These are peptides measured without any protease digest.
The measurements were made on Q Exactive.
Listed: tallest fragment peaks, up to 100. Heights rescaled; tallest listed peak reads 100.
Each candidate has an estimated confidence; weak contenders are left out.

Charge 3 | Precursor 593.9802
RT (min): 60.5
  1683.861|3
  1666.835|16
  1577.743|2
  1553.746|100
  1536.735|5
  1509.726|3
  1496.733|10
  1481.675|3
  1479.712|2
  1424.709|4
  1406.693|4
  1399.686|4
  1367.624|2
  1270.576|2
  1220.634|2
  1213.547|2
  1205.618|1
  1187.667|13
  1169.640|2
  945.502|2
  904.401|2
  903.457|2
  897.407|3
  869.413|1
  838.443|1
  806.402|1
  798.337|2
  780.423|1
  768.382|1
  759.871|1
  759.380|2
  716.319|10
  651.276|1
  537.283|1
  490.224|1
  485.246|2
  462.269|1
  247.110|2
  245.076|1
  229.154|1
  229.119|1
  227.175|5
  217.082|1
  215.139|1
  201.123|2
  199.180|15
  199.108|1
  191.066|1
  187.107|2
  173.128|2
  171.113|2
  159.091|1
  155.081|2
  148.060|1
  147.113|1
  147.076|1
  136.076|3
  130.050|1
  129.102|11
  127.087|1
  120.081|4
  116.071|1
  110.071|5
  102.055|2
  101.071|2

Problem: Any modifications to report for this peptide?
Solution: No reportable modification.

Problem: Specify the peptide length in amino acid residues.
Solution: The peptide is 16 residues long.

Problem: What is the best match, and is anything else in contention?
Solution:
  LLGPPRELSTPERGEE, probability 99%

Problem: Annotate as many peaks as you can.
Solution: [(148.060, "y1"), (490.224, "y4"), (716.319, "y6"), (904.401, "y8"), (1399.686, "y12"), (1496.733, "y13"), (1553.746, "y14"), (1666.835, "y15"), (227.175, "b2"), (130.050, "y1-H2O"), (1479.712, "y13-NH3"), (1536.735, "y14-NH3"), (199.180, "a2"), (127.087, "internal GP-CO"), (155.081, "internal GP"), (171.113, "internal LG"), (173.128, "internal LS-CO"), (199.108, "internal TP"), (201.123, "internal LS"), (102.055, "immonium E")]